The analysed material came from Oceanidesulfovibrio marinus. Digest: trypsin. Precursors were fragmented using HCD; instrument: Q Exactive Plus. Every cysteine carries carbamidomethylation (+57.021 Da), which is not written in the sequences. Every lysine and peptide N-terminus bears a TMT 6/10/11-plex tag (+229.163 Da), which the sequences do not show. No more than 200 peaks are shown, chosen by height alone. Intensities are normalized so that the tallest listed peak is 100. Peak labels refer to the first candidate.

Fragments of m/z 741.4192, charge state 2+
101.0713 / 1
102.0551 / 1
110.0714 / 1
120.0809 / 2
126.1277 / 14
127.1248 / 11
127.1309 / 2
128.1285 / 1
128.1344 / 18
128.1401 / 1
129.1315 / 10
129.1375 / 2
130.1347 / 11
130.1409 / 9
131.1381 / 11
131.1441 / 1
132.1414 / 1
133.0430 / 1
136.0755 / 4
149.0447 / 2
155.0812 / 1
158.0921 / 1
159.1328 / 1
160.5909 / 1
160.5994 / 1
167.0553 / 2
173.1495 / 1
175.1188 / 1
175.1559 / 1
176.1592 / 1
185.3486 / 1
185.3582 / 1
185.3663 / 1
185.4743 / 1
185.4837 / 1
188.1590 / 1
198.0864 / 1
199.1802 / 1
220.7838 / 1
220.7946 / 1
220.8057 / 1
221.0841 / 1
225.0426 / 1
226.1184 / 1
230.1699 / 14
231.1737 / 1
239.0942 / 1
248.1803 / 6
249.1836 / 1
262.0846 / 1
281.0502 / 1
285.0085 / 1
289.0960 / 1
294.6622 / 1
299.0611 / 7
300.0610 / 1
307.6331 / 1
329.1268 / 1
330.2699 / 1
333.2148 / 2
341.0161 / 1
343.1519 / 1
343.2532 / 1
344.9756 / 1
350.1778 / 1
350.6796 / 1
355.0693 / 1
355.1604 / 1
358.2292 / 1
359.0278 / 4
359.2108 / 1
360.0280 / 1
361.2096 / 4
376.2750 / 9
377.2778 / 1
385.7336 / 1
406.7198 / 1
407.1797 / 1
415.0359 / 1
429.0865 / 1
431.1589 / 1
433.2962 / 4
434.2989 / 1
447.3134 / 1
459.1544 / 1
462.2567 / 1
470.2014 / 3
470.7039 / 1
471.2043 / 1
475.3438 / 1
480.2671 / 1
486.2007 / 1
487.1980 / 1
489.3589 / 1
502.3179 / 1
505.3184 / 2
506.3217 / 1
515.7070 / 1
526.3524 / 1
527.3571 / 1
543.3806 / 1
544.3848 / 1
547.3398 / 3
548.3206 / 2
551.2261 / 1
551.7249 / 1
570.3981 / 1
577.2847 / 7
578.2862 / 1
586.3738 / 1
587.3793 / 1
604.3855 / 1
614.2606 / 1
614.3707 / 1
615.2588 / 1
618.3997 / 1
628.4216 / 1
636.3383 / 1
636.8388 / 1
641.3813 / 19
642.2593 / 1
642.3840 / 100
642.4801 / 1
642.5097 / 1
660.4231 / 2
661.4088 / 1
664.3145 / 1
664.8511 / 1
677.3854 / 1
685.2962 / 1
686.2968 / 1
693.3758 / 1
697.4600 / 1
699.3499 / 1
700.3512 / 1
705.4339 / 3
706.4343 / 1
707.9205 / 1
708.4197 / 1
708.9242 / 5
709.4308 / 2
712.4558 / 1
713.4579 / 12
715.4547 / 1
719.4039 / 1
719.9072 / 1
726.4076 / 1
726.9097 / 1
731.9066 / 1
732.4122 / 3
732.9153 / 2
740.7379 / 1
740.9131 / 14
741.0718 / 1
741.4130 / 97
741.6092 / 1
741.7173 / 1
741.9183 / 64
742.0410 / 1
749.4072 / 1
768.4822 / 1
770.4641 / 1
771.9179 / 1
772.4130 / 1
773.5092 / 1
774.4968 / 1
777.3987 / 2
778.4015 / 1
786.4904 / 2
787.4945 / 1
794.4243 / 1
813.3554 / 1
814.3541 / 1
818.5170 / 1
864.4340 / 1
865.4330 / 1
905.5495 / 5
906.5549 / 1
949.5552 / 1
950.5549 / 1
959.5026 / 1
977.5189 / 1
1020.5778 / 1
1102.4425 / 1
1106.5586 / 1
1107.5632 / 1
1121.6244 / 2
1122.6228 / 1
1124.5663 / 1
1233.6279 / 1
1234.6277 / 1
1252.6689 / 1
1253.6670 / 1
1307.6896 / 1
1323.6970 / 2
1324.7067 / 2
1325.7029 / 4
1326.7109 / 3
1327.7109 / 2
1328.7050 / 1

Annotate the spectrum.
y1 +K at 376.2750 | y2 +E at 505.3184 | y3 +I at 618.3997 | y4 +S at 705.4339 | y5 +I at 818.5170 | y6 +S at 905.5495 | y7 +D at 1020.5778 | y8 +T at 1121.6244 | b1 +M at 361.2096 | b2 +T at 462.2567 | b3 +D at 577.2847 | b4 +S at 664.3145 | b5 +I at 777.3987 | b6 +S at 864.4340 | b7 +I at 977.5189 | b8 +E at 1106.5586 | b7-H2O at 959.5026 | a1 at 333.2148 | a5 at 749.4072 | precursor-H2O^2+ at 732.4122 | precursor^2+ at 741.4130 | immonium E at 102.0551 | cleaved tag at 230.1699 | reporter at 126.1277 | reporter at 127.1248 | reporter at 127.1309 | reporter at 128.1285 | reporter at 128.1344 | reporter at 128.1401 | reporter at 129.1315 | reporter at 129.1375 | reporter at 130.1347 | reporter at 130.1409 | reporter at 131.1381 | reporter at 131.1441 | reporter isotope at 132.1414 | cleaved tag isotope at 231.1737 | y1 isotope at 377.2778 | y2 isotope at 506.3217 | b3 isotope at 578.2862 | y4 isotope at 706.4343 | precursor-H2O^2+ isotope at 732.9153 | precursor^2+ isotope at 741.9183 | b5 isotope at 778.4015 | b6 isotope at 865.4330 | y6 isotope at 906.5549 | b8 isotope at 1107.5632 | y8 isotope at 1122.6228

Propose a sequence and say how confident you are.
MTDSISIEK, probability 0.99

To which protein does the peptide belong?
DNA gyrase subunit A (gyrA, A0ABX6NHL1), residues 1 to 9.

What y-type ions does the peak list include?
y1, y2, y3, y4, y5, y6, y7 and y8.

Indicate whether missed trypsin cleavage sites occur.
No site was missed.

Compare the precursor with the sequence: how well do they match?
Error in ppm: +1.7 (calculated m/z 741.4179).